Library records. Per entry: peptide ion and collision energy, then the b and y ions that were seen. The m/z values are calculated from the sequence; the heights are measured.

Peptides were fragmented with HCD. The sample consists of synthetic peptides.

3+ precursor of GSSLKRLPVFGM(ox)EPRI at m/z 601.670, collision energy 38
385.256 100% <y3>
718.355 22% <y6>
865.424 18% <y7>
145.061 15% <b2>
629.373 13% <b6>
729.916 12% <y12^2+>
315.190 11% <b6^2+>
514.298 11% <y4>
742.457 10% <b7>
237.140 7% <b5^2+>
469.793 7% <b9^2+>
371.732 6% <b7^2+>
420.259 6% <b8^2+>
938.578 6% <b9>
232.093 5% <b3>
661.334 5% <y5>
786.458 5% <y13^2+>
543.327 4% <b10^2+>
665.869 4% <y11^2+>
829.974 4% <y14^2+>
132.102 3% <y1>
288.203 3% <y2>
433.215 2% <y7^2+>
531.276 2% <y9^2+>
571.838 2% <b11^2+>
964.492 2% <y8>
1061.545 2% <y9>
331.171 1% <y5^2+>
345.177 1% <b4>
645.355 1% <b12^2+>
1085.647 1% <b10>

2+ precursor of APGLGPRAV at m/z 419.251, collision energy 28
383.732 100% <y8^2+>
669.404 70% <y7>
499.299 46% <y5>
612.383 15% <y6>
442.277 11% <y4>
169.097 10% <b2>
226.119 9% <b3>
766.457 8% <y8>
325.193 3% <b7^2+>
339.203 3% <b4>

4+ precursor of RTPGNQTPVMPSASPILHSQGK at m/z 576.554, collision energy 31
611.333 100% <y12^2+>
676.853 49% <y13^2+>
654.332 46% <b6>
1221.659 39% <y12>
755.379 38% <b7>
879.505 36% <y8>
378.193 33% <b7^2+>
526.273 32% <b5>
774.914 30% <y15^2+>
556.284 22% <y5>
327.670 20% <b6^2+>
258.156 19% <b2>
669.368 17% <y6>
412.230 16% <b4>
419.225 16% <y4>
951.501 16% <b9>
966.537 16% <y9>
263.640 14% <b5^2+>
407.891 14% <y12^3+>
440.256 14% <y8^2+>
1124.606 13% <y11>
147.113 12% <y1>
516.945 10% <y15^3+>
562.807 10% <y11^2+>
1037.574 9% <y10>
204.134 7% <y2>
483.772 7% <y9^2+>
278.646 4% <y5^2+>
426.720 4% <b8^2+>
476.254 4% <b9^2+>
519.291 4% <y10^2+>
726.387 4% <y14^2+>
782.452 4% <y7>
1082.541 4% <b10>
1352.699 4% <y13>
332.193 3% <y3>
451.571 3% <y13^3+>
541.774 3% <b10^2+>
825.438 3% <y16^2+>
206.619 1% <b4^2+>
335.188 1% <y6^2+>
550.628 1% <y16^3+>
593.314 1% <y17^3+>

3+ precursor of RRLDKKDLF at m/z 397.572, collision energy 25
513.314 100% <b8^2+>
456.772 97% <b7^2+>
166.086 62% <y1>
271.164 28% <b4^2+>
399.259 17% <b6^2+>
650.387 10% <y5>
279.170 8% <y2>
541.320 5% <b4>
335.211 3% <b5^2+>

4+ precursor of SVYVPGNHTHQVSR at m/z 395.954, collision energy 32
566.784 100% <y10^2+>
378.192 73% <y10^3+>
626.337 36% <y5>
518.258 33% <y9^2+>
727.385 32% <y6>
489.278 28% <y4>
175.119 22% <y1>
187.108 18% <b2>
361.219 14% <y3>
432.725 13% <y7^2+>
262.151 12% <y2>
489.747 11% <y8^2+>
864.443 11% <y7>
313.672 5% <y5^2+>
1035.508 5% <y9>
364.196 2% <y6^2+>
978.486 1% <y8>

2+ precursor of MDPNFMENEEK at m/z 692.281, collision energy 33
569.248 100% <y9^2+>
926.392 80% <y7>
779.324 68% <y6>
1040.435 61% <y8>
648.284 51% <y5>
1137.488 46% <y9>
519.241 37% <y4>
247.075 36% <b2>
147.113 24% <y1>
276.155 24% <y2>
405.198 9% <y3>
605.239 7% <b5>
1252.515 6% <y10>
458.170 3% <b4>
736.279 1% <b6>

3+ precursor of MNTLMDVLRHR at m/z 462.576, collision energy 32
627.840 100% <y10^2+>
570.819 95% <y9^2+>
463.753 53% <y7^2+>
340.719 47% <y5^2+>
520.295 40% <y8^2+>
175.119 36% <y1>
246.091 15% <b2>
398.233 14% <y6^2+>
312.178 9% <y2>
926.499 4% <y7>
347.138 3% <b3>
680.431 3% <y5>
795.458 3% <y6>
291.185 2% <y4^2+>
468.279 2% <y3>
581.363 2% <y4>

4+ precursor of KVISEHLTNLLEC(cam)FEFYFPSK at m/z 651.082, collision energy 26
568.327 100% <b10^2+>
788.398 97% <y6>
689.390 95% <b12^2+>
331.198 90% <y3>
769.406 85% <b13^2+>
624.869 69% <b11^2+>
478.266 64% <y4>
907.461 59% <b15^2+>
917.440 56% <y7>
641.329 44% <y5>
842.940 44% <b14^2+>
511.785 38% <b9^2+>
1064.509 23% <y8>
394.703 18% <y6^2+>
980.995 18% <b16^2+>
147.113 15% <y1>
1224.539 15% <y9>
532.758 13% <y8^2+>
1062.527 10% <b17^2+>

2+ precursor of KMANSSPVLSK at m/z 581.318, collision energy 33
902.494 100% <y9>
234.145 89% <y2>
1033.535 68% <y10>
815.408 50% <b8>
543.350 42% <y5>
347.229 39% <y3>
147.113 35% <y1>
831.457 29% <y8>
928.492 29% <b9>
717.414 19% <y7>
619.287 18% <b6>
630.382 16% <y6>
260.143 15% <b2>
1015.524 13% <b10>
331.180 10% <b3>
358.673 8% <b7^2+>
532.255 5% <b5>
408.208 3% <b8^2+>
445.223 3% <b4>
446.297 3% <y4>
508.266 3% <b10^2+>
716.340 2% <b7>

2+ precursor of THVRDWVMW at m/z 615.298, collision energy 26
894.458 100% <b7>
1025.499 65% <b8>
205.097 63% <y1>
447.733 59% <b7^2+>
513.253 56% <b8^2+>
336.138 51% <y2>
991.482 25% <y7>
239.114 19% <b2>
398.198 18% <b6^2+>
795.390 15% <b6>
609.310 8% <b5>
892.413 8% <y6>
564.774 7% <y8^2+>
338.182 4% <b3>
494.283 3% <b4>

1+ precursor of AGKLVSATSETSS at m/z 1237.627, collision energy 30
469.313 100% <b5>
370.245 58% <b4>
627.382 58% <b7>
556.345 50% <b6>
728.430 40% <b8>
944.505 38% <b10>
1045.552 30% <b11>
257.161 24% <b3>
1132.584 20% <b12>
815.462 18% <b9>

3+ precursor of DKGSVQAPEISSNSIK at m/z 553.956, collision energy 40
635.336 100% <y6>
748.420 71% <y7>
487.251 52% <b5>
147.113 44% <y1>
877.463 41% <y8>
974.515 39% <y9>
548.304 32% <y5>
686.347 31% <b7>
615.310 28% <b6>
487.761 26% <y9^2+>
347.229 23% <y3>
388.183 23% <b4>
260.197 22% <y2>
244.129 18% <b2>
912.442 14% <b9>
308.158 11% <b6^2+>
461.272 11% <y4>
301.151 9% <b3>
343.677 4% <b7^2+>
513.267 4% <b10^2+>
1045.552 4% <y10>
392.203 3% <b8^2+>